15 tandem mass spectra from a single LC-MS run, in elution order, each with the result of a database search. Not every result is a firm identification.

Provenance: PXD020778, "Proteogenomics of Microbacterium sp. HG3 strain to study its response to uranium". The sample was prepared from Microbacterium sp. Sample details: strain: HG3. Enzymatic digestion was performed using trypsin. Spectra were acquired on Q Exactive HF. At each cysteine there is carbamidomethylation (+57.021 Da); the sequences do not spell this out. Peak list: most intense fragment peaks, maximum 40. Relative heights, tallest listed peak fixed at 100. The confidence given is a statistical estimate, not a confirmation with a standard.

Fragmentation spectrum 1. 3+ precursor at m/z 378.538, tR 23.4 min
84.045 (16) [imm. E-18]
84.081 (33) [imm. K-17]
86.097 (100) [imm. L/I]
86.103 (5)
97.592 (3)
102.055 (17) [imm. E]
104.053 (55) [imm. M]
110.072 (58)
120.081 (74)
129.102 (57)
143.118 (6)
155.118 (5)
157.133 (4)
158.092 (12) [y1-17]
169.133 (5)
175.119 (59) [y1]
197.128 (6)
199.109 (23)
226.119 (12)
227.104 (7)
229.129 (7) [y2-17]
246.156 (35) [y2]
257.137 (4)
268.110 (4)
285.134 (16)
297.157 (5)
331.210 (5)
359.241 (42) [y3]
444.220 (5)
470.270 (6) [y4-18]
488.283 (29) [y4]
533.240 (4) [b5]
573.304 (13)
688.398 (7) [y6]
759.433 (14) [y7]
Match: MDKASIELAR
Probability correct: 99%
Close rivals: none in contention
Residues the ladder does not order: M1-K3

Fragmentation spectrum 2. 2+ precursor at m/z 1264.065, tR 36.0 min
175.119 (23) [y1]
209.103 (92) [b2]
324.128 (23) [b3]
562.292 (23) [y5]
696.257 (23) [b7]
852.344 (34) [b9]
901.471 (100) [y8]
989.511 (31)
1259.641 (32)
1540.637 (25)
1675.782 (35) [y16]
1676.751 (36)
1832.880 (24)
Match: HADEGGEGVTEADEAASPELTSAQR
Probability correct: 90%
Close rivals: none in contention
Residues the ladder does not order: H1-A2, E4-E7, G8-V9, T10-S17, P18-L20, T21-Q24

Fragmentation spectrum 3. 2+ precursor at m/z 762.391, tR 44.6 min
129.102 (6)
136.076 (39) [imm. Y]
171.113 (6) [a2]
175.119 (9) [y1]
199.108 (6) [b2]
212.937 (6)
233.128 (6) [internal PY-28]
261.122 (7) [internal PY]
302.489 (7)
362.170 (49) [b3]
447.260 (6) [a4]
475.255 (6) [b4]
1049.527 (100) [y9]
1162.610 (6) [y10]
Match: TPYIPNATAHPWR
Probability correct: 90%
Close rivals: none in contention
Residues the ladder does not order: T1-P2, P5-W12

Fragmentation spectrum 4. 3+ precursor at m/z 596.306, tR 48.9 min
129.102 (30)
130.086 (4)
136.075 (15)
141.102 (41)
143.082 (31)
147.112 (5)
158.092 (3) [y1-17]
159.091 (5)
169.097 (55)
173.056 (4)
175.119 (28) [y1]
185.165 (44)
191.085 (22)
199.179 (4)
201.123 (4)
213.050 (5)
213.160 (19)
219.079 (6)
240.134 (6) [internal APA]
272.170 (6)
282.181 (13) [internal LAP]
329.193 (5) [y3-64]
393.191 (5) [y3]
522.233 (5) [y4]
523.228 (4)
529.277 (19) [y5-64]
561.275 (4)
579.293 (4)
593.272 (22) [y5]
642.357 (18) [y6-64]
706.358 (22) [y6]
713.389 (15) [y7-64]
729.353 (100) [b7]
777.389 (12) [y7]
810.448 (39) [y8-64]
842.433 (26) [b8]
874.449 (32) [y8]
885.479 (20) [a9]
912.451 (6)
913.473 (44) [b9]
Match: RVETAGDLAPALAEAM[Oxidation]R
Probability correct: 90%
Close rivals: none in contention
Residues the ladder does not order: R1-D7, A15-M16

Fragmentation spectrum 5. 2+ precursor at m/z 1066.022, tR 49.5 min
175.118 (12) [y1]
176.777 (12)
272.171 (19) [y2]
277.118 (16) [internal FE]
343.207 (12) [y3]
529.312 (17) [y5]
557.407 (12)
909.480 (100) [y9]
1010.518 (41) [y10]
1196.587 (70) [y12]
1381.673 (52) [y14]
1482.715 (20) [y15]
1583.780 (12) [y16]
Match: TVFEATTGQGETPPADSVAPR
Probability correct: 99%
Close rivals: none in contention
Residues the ladder does not order: T1-A5, G8-Q9, G10-E11, P13-D16, S17-V18

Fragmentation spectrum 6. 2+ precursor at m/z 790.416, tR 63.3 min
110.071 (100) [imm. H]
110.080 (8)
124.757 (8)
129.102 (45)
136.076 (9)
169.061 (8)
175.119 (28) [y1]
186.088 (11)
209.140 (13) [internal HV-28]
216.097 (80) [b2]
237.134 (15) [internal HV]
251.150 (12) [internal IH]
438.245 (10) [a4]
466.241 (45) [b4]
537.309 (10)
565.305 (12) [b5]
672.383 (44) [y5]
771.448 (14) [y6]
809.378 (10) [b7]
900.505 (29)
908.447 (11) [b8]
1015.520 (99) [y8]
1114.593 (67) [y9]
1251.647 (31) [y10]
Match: SQIHVDEVPTIWR
Probability correct: 99%
Close rivals: none in contention
Residues the ladder does not order: S1-Q2, D6-E7, P9-W12

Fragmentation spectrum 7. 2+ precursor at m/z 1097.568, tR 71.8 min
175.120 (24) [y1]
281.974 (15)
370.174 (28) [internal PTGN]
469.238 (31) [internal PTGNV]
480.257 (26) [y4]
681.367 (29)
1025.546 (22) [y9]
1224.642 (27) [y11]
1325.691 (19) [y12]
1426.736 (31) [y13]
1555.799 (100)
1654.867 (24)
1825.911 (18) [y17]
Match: VAPTGNVETTQAMTLTVYAAR
Probability correct: 90%
Close rivals: none in contention
Residues the ladder does not order: V1-T4, G5-E8, Q11-A12, M13-V17, Y18-A20

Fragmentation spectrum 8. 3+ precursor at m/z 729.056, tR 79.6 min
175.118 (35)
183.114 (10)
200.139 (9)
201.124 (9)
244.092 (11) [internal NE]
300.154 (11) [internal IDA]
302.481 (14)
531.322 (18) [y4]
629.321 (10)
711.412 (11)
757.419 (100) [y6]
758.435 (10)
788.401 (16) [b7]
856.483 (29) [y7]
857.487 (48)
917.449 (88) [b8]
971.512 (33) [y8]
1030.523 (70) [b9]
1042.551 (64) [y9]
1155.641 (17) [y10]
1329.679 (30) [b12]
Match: FRIDAANELIADVPEIRDK
Probability correct: 90%
Close rivals: none in contention
Residues the ladder does not order: F1-N7, P14-E15, I16-K19

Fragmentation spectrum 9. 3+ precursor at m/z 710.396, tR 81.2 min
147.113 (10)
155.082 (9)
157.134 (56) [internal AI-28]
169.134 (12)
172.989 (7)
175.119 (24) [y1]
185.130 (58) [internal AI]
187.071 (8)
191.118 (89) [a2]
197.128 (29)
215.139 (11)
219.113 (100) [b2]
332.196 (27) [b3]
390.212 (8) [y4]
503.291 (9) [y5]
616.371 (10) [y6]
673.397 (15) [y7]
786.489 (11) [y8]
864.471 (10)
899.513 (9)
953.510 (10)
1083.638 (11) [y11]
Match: FAIAETEQRPTVLGLIASGR
Probability correct: 90%
Close rivals: none in contention
Residues the ladder does not order: F1-A2, A4-R9, P10-V12, A17-G19

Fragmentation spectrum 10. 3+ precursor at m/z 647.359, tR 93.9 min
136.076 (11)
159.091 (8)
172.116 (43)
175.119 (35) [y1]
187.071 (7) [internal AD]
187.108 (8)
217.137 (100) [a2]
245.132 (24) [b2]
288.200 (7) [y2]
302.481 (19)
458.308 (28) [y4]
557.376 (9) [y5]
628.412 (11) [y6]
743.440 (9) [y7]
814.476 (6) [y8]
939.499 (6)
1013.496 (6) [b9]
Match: MIEPLRADSLADAVAVLR
Probability correct: 99%
Close rivals: none in contention
Residues the ladder does not order: M1-I2, E3-S9, A15-V16

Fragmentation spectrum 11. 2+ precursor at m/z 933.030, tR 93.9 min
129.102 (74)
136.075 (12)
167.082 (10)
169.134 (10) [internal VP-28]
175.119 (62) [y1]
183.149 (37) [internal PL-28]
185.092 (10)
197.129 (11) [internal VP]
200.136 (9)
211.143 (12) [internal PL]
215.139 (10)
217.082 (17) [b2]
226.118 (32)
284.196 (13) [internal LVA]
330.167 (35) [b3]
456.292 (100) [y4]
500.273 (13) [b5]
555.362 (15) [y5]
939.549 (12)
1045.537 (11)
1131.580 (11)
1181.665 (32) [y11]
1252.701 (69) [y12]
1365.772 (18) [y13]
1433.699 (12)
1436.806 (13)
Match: SELVALAQNGDLVVPLAR
Probability correct: 99%
Close rivals: none in contention
Residues the ladder does not order: S1-E2, V4-A5, Q8-V13, P15-A17

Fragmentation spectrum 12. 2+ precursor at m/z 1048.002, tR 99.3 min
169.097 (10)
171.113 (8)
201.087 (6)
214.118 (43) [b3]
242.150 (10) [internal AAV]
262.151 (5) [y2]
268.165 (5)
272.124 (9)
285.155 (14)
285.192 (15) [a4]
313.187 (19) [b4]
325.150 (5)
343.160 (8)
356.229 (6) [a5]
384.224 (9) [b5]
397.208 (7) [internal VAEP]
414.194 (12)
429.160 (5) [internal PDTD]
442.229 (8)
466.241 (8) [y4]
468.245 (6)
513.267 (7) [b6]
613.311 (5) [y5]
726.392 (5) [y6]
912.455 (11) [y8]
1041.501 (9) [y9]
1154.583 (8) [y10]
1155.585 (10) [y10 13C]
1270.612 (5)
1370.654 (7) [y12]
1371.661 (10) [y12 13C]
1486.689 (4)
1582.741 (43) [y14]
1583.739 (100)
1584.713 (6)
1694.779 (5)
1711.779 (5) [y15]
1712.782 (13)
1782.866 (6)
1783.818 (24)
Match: AAAVAEPDTDIEGELFGFSR
Probability correct: 99%
Close rivals: none in contention
Residues the ladder does not order: P7-D8, T9-D10, G13-E14, G17-F18, S19-R20

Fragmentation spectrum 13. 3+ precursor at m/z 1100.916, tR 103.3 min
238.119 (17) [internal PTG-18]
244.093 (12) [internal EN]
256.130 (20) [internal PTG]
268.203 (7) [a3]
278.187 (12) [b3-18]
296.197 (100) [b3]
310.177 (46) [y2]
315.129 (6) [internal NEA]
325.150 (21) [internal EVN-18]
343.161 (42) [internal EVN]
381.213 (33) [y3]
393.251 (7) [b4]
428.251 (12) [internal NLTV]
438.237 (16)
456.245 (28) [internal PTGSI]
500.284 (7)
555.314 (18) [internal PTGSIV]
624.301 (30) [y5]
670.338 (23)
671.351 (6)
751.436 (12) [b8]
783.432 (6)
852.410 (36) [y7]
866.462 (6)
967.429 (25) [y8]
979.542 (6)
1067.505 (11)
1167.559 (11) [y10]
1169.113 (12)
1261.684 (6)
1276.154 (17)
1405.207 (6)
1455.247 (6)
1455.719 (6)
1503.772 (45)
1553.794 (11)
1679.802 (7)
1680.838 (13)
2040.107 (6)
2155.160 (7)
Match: VPVPTGSIVDLTLITDRENLTVDEVNEAYK
Probability correct: 90%
Close rivals: none in contention
Residues the ladder does not order: V1-V3, T5-I8, V9-L20, T21-V22, E24-V25, N26-E27, Y29-K30

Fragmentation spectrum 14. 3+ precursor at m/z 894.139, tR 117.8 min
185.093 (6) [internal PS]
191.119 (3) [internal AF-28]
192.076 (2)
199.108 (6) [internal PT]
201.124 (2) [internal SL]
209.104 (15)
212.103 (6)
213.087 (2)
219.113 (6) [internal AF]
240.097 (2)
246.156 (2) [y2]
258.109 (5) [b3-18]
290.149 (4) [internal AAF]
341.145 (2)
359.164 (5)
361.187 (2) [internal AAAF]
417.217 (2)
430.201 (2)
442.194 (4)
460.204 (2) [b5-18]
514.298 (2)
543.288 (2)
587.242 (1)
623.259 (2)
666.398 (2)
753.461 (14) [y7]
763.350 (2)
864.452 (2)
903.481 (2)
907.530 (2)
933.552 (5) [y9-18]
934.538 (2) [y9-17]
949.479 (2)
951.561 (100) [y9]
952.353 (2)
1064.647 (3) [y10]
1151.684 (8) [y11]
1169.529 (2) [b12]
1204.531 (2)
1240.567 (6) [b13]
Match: SSTTTYESAVAAAFAASLPTPSPLIAR
Probability correct: 90%
Close rivals: none in contention
Residues the ladder does not order: S1-A12, F14-A16, P19-T20, P21-I25, A26-R27

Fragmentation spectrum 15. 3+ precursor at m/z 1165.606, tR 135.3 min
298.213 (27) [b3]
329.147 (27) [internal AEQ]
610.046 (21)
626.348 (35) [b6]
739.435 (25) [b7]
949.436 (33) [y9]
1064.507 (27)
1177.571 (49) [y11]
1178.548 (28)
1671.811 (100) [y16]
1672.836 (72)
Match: LALAEQIGAIAIDDSKVDPVQAVLDETMGLGADR
Probability correct: 60%
Close rivals: none in contention